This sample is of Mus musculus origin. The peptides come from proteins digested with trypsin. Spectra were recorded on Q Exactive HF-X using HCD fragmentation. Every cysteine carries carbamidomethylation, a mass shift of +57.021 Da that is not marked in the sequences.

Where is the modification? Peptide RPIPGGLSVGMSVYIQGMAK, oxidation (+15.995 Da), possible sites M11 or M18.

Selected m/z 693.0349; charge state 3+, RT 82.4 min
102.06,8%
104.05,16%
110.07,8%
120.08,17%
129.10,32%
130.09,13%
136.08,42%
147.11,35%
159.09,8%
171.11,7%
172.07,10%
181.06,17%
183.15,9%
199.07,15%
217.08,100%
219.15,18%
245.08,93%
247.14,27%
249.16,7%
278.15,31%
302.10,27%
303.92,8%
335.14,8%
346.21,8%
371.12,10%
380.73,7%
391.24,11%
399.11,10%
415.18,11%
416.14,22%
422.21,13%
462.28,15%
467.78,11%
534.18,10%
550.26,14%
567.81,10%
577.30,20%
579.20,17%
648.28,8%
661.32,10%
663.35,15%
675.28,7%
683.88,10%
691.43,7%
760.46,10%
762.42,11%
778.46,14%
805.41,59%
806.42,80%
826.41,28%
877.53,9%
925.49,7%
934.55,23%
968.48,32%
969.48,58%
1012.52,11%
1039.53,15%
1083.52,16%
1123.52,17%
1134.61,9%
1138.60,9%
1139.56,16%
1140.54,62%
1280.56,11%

Supporting ion data: y5 at 550.26, y6 at 663.35 and y7 at 826.41. Fit: M18, not M11. M18 bears the modification, and the peptide is RPIPGGLSVGMSVYIQGM(+15.99)AK.

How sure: 99%
Fragment annotation:
m/z 147.11: y1
m/z 422.21: y4
m/z 550.26: y5
m/z 663.35: y6
m/z 826.41: y7
m/z 925.49: y8
m/z 1012.52: y9
m/z 691.43: b7
m/z 346.21: b7++
m/z 778.46: b8
m/z 877.53: b9
m/z 934.55: b10
m/z 467.78: b10++
m/z 129.10: y1-H2O
m/z 130.09: y1-NH3
m/z 762.42: y7-CH4SO
m/z 760.46: b8-H2O
m/z 380.73: b8-H2O++
m/z 1134.61: b12-H2O
m/z 567.81: b12-H2O++
m/z 104.05: imm. M
m/z 136.08: imm. Y
Probably mixed in: DEGNYLDDALMK [z=2] - b2 245.08, y2 278.15, b3 302.10, y3 391.24, y4 462.28, y5 577.30, b5 579.20, y7 805.41, y8 968.48